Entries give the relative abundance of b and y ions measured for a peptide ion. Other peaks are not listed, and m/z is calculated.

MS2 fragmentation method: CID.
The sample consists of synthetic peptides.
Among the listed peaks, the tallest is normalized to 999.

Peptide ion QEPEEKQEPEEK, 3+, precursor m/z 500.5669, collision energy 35
686.317,"999" <y11++>
741.341,"324" <b6>
435.204,"318" <b7++>
613.246,"115" <b5>
621.796,"100" <y10++>
677.294,"96" <b11++>
484.204,"78" <b4>
631.293,"43" <y5>
869.400,"39" <b7>
759.352,"37" <y6>
355.161,"31" <b3>
380.180,"29" <y6++>
276.155,"28" <y2>
258.108,"25" <b2>
573.270,"19" <y9++>
508.748,"17" <y8++>
499.725,"10" <b8++>
405.198,"9" <y3>
444.227,"9" <y7++>
251.629,"7" <y4++>
502.251,"7" <y4>
316.150,"3" <y5++>
147.113,"2" <y1>
998.443,"2" <b8>
203.103,"1" <y3++>
1016.490,"1" <y8>
887.447,"1" <y7>

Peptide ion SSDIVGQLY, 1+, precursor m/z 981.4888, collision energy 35
800.415,"999" <b8>
687.331,"265" <b7>
579.314,"108" <y5>
502.251,"106" <b5>
403.182,"36" <b4>
480.245,"34" <y4>
692.398,"27" <y6>
807.425,"22" <y7>
423.224,"18" <y3>
559.272,"18" <b6>
295.165,"11" <y2>
290.098,"6" <b3>
894.457,"2" <y8>

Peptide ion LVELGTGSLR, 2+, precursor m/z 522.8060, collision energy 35
832.452,"999" <y8>
590.326,"912" <y6>
703.410,"416" <y7>
213.160,"400" <b2>
455.286,"385" <b4>
342.202,"321" <b3>
432.257,"240" <y4>
533.304,"200" <y5>
416.730,"138" <y8++>
613.356,"107" <b6>
512.308,"97" <b5>
375.235,"69" <y3>
466.264,"37" <y9++>
288.203,"34" <y2>
670.377,"28" <b7>
175.119,"20" <y1>
931.521,"19" <y9>
757.409,"16" <b8>
870.493,"14" <b9>
295.666,"5" <y6++>
352.208,"2" <y7++>
267.156,"1" <y5++>

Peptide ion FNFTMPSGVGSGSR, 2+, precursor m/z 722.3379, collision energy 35
803.401,"999" <y9>
641.275,"252" <b5>
1035.489,"130" <y11>
934.441,"122" <y10>
463.226,"94" <y5>
1182.525,"61" <b12>
1182.557,"61" <y12>
591.782,"44" <y12++>
262.119,"44" <b2>
262.151,"44" <y2>
981.450,"40" <b9>
510.235,"37" <b4>
409.187,"32" <b3>
619.316,"30" <y7>
706.348,"19" <y8>
406.204,"12" <y4>
648.804,"11" <y13++>
562.294,"10" <y6>
1125.503,"9" <b11>
319.172,"8" <y3>
825.360,"8" <b7>
1269.557,"7" <b13>
1038.471,"7" <b10>
882.381,"6" <b8>
467.724,"4" <y10++>
402.204,"4" <y9++>
738.328,"2" <b6>
1296.600,"1" <y13>
310.162,"1" <y7++>
518.248,"1" <y11++>

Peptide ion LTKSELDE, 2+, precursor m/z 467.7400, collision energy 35
720.341,"999" <y6>
787.420,"708" <b7>
672.393,"475" <b6>
263.087,"368" <y2>
821.389,"325" <y7>
215.139,"263" <b2>
394.213,"244" <b7++>
148.060,"176" <y1>
559.309,"112" <b5>
592.246,"109" <y5>
376.171,"90" <y3>
505.214,"41" <y4>
343.234,"39" <b3>
430.266,"32" <b4>
411.198,"13" <y7++>
336.700,"7" <b6++>
360.674,"1" <y6++>
280.158,"1" <b5++>

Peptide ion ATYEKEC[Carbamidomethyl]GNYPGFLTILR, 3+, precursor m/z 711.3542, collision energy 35
458.784,"999" <y8++>
916.561,"939" <y8>
608.751,"449" <b10++>
1216.494,"316" <b10>
625.848,"277" <y11++>
980.485,"267" <y16++>
615.419,"193" <y5>
502.335,"190" <y4>
540.316,"171" <y9++>
819.509,"145" <y7>
1053.431,"122" <b9>
815.864,"93" <b14++>
759.322,"84" <b13++>
834.432,"81" <y14++>
898.954,"75" <y15++>
762.487,"71" <y6>
657.277,"62" <b11++>
527.219,"60" <b9++>
401.287,"52" <y3>
882.366,"45" <b7>
685.788,"40" <b12++>
866.388,"36" <b15++>
465.198,"36" <b4>
1079.625,"34" <y9>
979.472,"31" <b17++>
288.203,"20" <y2>
939.388,"18" <b8>
922.930,"17" <b16++>
593.293,"14" <b5>
597.338,"14" <y10++>
722.336,"14" <b6>
410.258,"12" <y7++>
470.197,"8" <b8++>
381.747,"7" <y6++>
441.687,"7" <b7++>
1250.689,"5" <y11>
336.155,"5" <b3>
1193.668,"3" <y10>
297.150,"2" <b5++>
201.147,"1" <y3++>
1370.568,"1" <b12>
308.213,"1" <y5++>
361.671,"1" <b6++>
1630.721,"1" <b14>

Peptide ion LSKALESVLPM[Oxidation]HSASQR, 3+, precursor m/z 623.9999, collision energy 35
614.809,"999" <y11++>
465.217,"885" <y8++>
929.426,"435" <y8>
521.759,"340" <y9++>
941.567,"321" <b9>
679.330,"290" <y12++>
828.483,"285" <b8>
835.438,"273" <y15++>
735.872,"215" <y13++>
513.340,"197" <b5>
400.255,"190" <b4>
685.338,"187" <y6>
548.279,"183" <y5>
642.382,"146" <b6>
461.247,"111" <y4>
571.293,"106" <y10++>
784.411,"106" <b15++>
661.860,"105" <b12++>
329.218,"81" <b3>
593.331,"79" <b11++>
343.172,"74" <y6++>
705.376,"70" <b13++>
740.895,"70" <b14++>
832.373,"62" <y7>
414.745,"61" <b8++>
1042.510,"60" <y9>
729.414,"56" <b7>
390.210,"50" <y3>
471.287,"43" <b9++>
201.123,"43" <b2>
878.954,"42" <y16++>
365.211,"35" <b7++>
848.440,"30" <b16++>
231.127,"19" <y4++>
1038.619,"18" <b10>
303.178,"15" <y2>
1185.655,"14" <b11>
1357.653,"8" <y12>
257.173,"5" <b5++>
175.119,"4" <y1>
1228.610,"3" <y11>